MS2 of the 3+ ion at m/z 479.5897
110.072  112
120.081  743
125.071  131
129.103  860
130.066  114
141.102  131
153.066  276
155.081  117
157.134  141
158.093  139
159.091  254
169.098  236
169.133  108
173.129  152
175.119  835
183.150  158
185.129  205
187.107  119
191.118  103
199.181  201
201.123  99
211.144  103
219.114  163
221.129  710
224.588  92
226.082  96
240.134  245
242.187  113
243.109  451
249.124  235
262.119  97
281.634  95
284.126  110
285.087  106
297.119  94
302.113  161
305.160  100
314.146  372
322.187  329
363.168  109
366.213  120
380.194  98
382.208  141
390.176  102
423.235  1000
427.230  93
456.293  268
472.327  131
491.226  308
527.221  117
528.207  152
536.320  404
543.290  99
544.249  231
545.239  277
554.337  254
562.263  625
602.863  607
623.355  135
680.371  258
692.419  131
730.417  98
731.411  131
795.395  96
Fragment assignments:
| m/z | ion |
|---|---|
| 175.119 | y1 |
| 322.187 | y2 |
| 423.235 | y3 |
| 536.320 | y4 |
| 623.355 | y5 |
| 680.371 | y6 |
| 795.395 | y7 |
| 242.187 | b2 |
| 543.290 | b4 |
| 158.093 | y1-NH3 |
| 305.160 | y2-NH3 |
| 120.081 | imm(F) |
| 159.091 | imm(W) |
Plausible peptides:
  IKWDVDGSLTFR: secure, 99%
Share of listed intensity explained: 30%
Backbone bonds with an ion: 9 of 11
Protein: Fumarate reductase iron-sulfur subunit (OGH68_22580, A0ABY6IAD2)
Location: 58-69
Neutral mass: 1435.747 Da
Stretches of unproven order: I1-K2, W3-D4

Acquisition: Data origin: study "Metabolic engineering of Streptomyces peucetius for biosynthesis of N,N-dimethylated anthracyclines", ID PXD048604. The sample is from Streptomyces peucetius subsp. caesius. The digestion used trypsin. Setup: Q Exactive HF, HCD.